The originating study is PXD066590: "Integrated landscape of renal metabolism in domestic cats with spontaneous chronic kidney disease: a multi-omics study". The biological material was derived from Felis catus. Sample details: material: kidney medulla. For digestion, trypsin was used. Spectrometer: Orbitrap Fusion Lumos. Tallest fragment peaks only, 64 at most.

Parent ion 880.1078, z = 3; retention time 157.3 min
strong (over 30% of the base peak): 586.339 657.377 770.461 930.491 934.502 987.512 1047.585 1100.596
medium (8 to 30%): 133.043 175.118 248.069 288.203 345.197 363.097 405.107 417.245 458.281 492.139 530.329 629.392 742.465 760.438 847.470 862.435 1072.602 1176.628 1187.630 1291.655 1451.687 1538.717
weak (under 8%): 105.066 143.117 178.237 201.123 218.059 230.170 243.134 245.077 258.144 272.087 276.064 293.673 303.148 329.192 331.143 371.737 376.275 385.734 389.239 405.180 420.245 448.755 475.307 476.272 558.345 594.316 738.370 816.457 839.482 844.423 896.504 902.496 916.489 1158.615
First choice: [TMT6plex]-DLQAIC[Carbamidomethyl]GISC[Carbamidomethyl]DELSSMVLELR
Confidence: very strong
Modified residues: a TMT 6/10/11-plex tag on the N-terminus, carbamidomethylation on C6 and carbamidomethylation on C10 | Formula: C107[13C]4H189N28[15N]O38S3 | Theoretical neutral mass: 2637.3015 Da | Share of listed intensity explained: 88% | Backbone bonds with an ion: 20 of 20 | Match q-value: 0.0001 | Source protein: Thrombospondin 1 (THBS1, A0ABI7YQD1) | Location: 265-285 | Measured neutral mass: 2637.302 Da
Ion assignments:
175.118 y1
288.203 y2
417.245 y3
530.329 y4
629.392 y5
760.438 y6
847.470 y7
934.502 y8
1047.585 y9
1176.628 y10
1291.655 y11
1451.687 y12
1538.717 y13
345.197 b1
458.281 b2
586.339 b3
657.377 b4
770.461 b5
930.491 b6
987.512 b7
1100.596 b8
1187.630 b9
916.489 y8-H2O
1158.615 y10-H2O
558.345 a3
742.465 a5
902.496 a6
1072.602 a8
201.123 int(IS)
218.059 int(C[Carbamidomethyl]G)
243.134 int(EL)
245.077 int(DE)
248.069 int(SC[Carbamidomethyl])
258.144 int(GIS)
276.064 int(C[Carbamidomethyl]D)
331.143 int(IC[Carbamidomethyl]G)
363.097 int(SC[Carbamidomethyl]D)
405.107 int(C[Carbamidomethyl]DE)
405.180 int(SSMV)
492.139 int(SC[Carbamidomethyl]DE)
133.043 imm. C(cam)
230.170 whole tag